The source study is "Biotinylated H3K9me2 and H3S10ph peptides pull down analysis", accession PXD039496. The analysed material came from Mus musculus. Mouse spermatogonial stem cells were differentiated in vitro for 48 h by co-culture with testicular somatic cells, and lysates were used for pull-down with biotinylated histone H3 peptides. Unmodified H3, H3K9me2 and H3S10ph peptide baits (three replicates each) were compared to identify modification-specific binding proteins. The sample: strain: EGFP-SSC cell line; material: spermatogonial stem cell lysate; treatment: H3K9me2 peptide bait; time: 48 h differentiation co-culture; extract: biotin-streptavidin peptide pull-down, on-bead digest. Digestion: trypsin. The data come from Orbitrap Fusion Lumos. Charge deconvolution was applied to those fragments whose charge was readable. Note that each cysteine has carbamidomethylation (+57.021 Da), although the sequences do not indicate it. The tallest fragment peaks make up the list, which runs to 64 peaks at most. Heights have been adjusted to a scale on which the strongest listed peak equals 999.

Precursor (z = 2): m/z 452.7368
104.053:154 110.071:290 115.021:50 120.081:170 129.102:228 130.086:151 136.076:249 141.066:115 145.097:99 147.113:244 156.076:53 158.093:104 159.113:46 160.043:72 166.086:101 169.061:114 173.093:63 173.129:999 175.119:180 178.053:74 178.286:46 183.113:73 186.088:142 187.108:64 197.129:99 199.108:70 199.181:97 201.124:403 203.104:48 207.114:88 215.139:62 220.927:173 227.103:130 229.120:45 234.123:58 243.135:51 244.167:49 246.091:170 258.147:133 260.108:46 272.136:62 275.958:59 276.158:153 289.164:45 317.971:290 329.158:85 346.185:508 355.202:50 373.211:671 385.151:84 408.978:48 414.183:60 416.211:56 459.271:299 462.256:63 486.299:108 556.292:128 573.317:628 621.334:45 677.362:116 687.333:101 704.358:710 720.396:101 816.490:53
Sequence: SLMNLGGGR (99%)
Mods: none; Chemical formula: C36H65N13O12S; Error: -0.6 ppm; Backbone bonds with an ion: 6 of 8
Peak labels: 173.129 (a2); 704.358 (y7); 573.317 (y6); 346.185 (y4); 201.124 (b2); 459.271 (y5); 175.119 (y1); 246.091 (MN internal); 104.053 (imm M); 556.292 (y6-NH3); 158.093 (y1-NH3); 687.333 (y7-NH3); 329.158 (y4-NH3); 183.113 (b2-H2O); 272.136 (y3-NH3); 289.164 (y3)